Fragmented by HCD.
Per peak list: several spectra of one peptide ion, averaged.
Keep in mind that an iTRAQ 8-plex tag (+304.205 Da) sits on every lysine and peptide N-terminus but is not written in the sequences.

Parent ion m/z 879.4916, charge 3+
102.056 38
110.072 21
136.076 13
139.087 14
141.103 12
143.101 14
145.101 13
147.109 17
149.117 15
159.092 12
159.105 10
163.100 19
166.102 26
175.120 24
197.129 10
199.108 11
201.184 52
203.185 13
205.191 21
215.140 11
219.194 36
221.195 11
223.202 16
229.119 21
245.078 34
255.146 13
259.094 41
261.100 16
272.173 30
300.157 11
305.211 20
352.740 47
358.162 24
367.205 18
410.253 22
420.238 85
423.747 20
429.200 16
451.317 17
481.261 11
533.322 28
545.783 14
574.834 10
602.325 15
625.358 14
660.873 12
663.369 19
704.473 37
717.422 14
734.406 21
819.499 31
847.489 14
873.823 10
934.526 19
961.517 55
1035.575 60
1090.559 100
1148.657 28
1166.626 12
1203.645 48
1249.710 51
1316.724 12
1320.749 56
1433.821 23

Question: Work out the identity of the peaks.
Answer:
ion	m/z
y1 +R	175.120
y2 +P	272.173
y3 +K	704.473
y3(2+)	352.740
y4 +D	819.499
y4(2+)	410.253
y5 +D	934.526
y6 +T	1035.575
y7 +L	1148.657
y7(2+)	574.834
y8 +T	1249.710
y8(2+)	625.358
y9 +A	1320.749
y9(2+)	660.873
y10 +L	1433.821
y10(2+)	717.422
b1 +D	420.238
b2 +I	533.322
b6	961.517
b7 +E	1090.559
b8 +L	1203.645
b9 +L	1316.724
y2-NH3	255.146
precursor-NH3(3+)	873.823
internal TL-H2O	197.129
internal TL	215.140
internal LD	229.119
internal DE	245.078
internal ALD	300.157
internal LDE	358.162
internal EALD	429.200
internal DDK	663.369
Imm-E	102.056
whole tag	305.211

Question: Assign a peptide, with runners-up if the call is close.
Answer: DIEALDELLATLTDDKPR [confident, 99%]

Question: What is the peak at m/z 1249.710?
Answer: What appears at m/z 1249.710 is y8, namely the last 8 residues (TLTDDKPR), charge 1+.

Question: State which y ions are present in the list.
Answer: y1, y2, y3, y4, y5, y6, y7, y8, y9 and y10.